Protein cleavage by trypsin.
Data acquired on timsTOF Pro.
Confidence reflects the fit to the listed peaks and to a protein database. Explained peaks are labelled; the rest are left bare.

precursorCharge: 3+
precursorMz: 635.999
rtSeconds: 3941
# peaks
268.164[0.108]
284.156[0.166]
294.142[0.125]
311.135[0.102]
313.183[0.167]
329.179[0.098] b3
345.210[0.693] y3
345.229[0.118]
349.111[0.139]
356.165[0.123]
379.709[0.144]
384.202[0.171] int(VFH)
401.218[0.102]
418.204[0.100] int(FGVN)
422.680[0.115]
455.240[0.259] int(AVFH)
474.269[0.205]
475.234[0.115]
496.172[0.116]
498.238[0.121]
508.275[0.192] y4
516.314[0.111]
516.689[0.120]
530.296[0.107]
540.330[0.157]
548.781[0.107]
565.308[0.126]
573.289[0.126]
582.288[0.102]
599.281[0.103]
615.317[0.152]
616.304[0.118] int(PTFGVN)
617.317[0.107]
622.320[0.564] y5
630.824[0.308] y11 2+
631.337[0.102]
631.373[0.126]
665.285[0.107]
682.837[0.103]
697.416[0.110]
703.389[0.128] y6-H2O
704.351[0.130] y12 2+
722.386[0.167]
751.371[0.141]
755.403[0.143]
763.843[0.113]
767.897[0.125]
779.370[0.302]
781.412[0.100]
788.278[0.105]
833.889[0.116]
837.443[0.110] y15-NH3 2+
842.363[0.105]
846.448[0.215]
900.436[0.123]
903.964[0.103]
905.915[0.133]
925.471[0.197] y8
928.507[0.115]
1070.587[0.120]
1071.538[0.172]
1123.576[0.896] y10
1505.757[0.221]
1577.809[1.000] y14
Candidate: TNIAVFHPTFGVNYPTK
Estimated confidence: 99%
Molecular formula: C90H132N22O24; Intensity explained: 43%; Bond coverage: 8 of 16; Protein: Poliovirus receptor homolog (LOC109054052, A0A8C1J8W8)